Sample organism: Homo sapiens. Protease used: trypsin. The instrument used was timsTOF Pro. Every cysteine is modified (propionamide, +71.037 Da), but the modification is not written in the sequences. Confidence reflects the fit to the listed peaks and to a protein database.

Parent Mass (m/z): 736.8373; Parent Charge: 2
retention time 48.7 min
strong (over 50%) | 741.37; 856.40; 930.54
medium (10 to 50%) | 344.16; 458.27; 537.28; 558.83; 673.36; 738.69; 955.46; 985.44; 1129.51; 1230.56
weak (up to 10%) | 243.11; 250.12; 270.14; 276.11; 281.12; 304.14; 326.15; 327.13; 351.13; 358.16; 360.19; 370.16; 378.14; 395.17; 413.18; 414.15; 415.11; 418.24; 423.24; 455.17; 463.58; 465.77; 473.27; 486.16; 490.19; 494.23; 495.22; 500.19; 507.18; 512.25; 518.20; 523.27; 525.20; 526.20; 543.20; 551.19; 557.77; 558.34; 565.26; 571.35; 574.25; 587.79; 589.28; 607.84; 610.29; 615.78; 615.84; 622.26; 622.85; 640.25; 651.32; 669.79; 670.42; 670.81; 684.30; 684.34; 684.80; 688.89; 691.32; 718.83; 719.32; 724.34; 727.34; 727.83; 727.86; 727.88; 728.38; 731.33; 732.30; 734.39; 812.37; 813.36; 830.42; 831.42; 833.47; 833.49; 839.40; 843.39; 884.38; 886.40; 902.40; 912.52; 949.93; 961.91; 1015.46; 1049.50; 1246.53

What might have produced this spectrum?
NGATCVDGFNTFR (99%)

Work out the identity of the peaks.
243.11 b(3)+, 326.15 b(4)-H2O+, 327.13 b(4)-NH3+, 344.16 b(4)+, 423.24 y(3)+, 490.19 internal TCVD, 500.19 b(5)-H2O+, 518.20 b(5)+, 537.28 y(4)+, 565.26 y(9)++, 615.78 y(10)++, 670.81 y(12)-H2O++, 684.34 y(5)+, 724.34 y(6)-NH3+, 727.83 p-H2O++, 732.30 b(7)+, 741.37 y(6)+, 856.40 y(7)+, 955.46 y(8)+, 1129.51 y(9)+, 1230.56 y(10)+

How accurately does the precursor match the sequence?
Compared with the calculated m/z (736.8330), the error amounts to +5.9 ppm.

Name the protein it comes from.
Versican core protein (VCAN, P13611), residues 3138 to 3150.

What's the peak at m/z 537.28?
mz=537.28; ion=y(4)+; description=the last 4 residues (NTFR), charge 1+

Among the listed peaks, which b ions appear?
b3, b4, b5 and b7.